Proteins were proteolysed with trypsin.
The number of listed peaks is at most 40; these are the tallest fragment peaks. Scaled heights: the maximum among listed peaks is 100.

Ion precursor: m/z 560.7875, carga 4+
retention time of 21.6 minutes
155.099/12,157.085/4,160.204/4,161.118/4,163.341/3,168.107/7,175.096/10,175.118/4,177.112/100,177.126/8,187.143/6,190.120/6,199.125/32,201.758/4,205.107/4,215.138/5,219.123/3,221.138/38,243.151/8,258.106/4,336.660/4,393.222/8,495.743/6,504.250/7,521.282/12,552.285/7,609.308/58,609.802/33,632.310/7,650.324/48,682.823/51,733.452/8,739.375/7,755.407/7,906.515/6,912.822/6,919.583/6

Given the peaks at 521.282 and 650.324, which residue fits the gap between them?
The interval measures 129.042 and matches glutamate (E), residue mass 129.043.

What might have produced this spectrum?
RFSSIFDHLNM(ox)LIEQFAR, probability 99%

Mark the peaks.
b10++ 609.308 | b11++ 682.823 | y5+ 650.324 | b10++ isotope 609.802 | y4+ 521.282 | y3+ 393.222 | y5-H2O+ 632.310 | b9++ 552.285 | y4-NH3+ 504.250 | b8++ 495.743 | y1+ 175.118

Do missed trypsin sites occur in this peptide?
Cleavage was missed after R1, for a total of 1.